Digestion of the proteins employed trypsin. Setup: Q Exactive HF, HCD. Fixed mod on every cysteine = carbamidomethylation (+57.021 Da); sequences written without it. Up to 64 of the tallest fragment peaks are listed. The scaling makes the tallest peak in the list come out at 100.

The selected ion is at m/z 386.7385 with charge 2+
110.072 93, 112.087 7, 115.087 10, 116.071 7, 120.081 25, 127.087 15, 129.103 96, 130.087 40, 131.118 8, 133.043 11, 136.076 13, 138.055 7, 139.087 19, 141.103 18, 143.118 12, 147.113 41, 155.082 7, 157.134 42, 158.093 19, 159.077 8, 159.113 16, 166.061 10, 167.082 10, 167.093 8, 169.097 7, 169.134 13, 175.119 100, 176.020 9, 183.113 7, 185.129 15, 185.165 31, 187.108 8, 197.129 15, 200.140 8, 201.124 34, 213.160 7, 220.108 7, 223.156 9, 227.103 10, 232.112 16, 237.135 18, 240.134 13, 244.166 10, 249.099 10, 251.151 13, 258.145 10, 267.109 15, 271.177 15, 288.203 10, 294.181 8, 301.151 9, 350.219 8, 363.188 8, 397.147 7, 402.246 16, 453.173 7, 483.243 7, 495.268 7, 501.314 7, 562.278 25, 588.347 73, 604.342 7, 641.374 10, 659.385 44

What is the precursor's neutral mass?
771.462 Da, the result of (m/z minus 1.00728) times 2.

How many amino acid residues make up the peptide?
Peptide length = 7 residues.

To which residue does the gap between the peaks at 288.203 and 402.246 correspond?
Observed difference: 114.043. Matching residue: asparagine (N). Residue mass: 114.043.

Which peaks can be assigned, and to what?
112.087 [immonium R-NH3]; 157.134 [a2]; 158.093 [y1-NH3]; 175.119 [y1]; 185.129 [b2]; 240.134 [int(ASV-H2O)]; 244.166 [a3]; 258.145 [int(ASV)]; 271.177 [y2-NH3]; 288.203 [y2]; 301.151 [int(SVN)]; 402.246 [y3]; 501.314 [y4]; 588.347 [y5]; 641.374 [y6-H2O]; 659.385 [y6]

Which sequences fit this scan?
LASVNLR
Estimated confidence: 99%

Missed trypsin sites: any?
Count: 0.

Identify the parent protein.
Tektin-4 (Tekt4, Q149S1), residues 273 to 279.

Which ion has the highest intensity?
The ion observed at m/z 175.119 is y1. It represents the last residue (R), charge 1+.